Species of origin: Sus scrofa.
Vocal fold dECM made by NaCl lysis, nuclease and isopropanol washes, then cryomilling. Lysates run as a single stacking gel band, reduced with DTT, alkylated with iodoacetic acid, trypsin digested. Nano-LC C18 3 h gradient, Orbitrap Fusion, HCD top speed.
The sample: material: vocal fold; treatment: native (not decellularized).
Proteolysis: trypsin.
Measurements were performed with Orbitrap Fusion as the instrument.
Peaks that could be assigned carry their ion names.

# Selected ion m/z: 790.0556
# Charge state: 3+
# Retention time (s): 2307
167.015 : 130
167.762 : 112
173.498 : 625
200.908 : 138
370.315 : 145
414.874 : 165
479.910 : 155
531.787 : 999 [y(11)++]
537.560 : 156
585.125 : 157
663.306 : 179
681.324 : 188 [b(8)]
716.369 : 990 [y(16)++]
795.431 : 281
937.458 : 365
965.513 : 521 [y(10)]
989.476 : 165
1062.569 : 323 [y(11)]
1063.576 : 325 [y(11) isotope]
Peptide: GEGGPP(ox)GIAGQPGGTGPP(ox)GPP(ox)GPQGVK, probability 0.30